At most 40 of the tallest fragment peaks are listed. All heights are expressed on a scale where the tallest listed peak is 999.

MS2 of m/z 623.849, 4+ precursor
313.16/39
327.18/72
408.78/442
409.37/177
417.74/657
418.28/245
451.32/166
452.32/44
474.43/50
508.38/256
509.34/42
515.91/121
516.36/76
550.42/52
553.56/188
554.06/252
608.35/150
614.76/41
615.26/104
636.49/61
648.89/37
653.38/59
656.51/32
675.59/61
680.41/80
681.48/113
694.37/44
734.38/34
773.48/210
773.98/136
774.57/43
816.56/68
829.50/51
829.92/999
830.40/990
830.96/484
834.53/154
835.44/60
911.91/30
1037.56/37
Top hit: [TMTpro]-K[TMTpro]FDC[Carbamidomethyl]EAWIPTQGK[TMTpro]
Confidence: 0.99
Formula: C95[13C]21H181N21[15N]6O30S; Matched intensity: 41%; Backbone bonds with an ion: 6 of 12; From protein: Serine--tRNA ligase (serS, A0A291QC04); Protein's organism: Streptomyces formicae; Residues the ladder does not order: K1-A6, P9-T10
Peak labels:
| m/z | ion |
|---|---|
| 451.32 | y_1 |
| 508.38 | y_2 |
| 636.49 | y_3 |
| 834.53 | y_5 |
| 417.74 | y_5(2+) |
| 474.43 | y_6(2+) |
| 680.41 | b_6(2+) |
| 773.48 | b_7(2+) |
| 829.92 | b_8(2+) |
| 816.56 | y_5-H2O |
| 452.32 | y_1 iso1 |
| 509.34 | y_2 iso1 |
| 835.44 | y_5 iso1 |

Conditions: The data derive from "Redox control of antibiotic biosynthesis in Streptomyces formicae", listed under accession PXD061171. Species sampled: Streptomyces formicae. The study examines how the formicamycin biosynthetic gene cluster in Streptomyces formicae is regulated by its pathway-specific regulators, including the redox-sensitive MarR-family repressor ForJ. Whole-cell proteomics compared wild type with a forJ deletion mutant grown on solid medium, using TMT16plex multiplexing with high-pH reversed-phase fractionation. The protease here was trypsin. Instrument = Orbitrap Eclipse; fragmentation = CID. Fragment masses are of low resolution, good to about 0.5 m/z.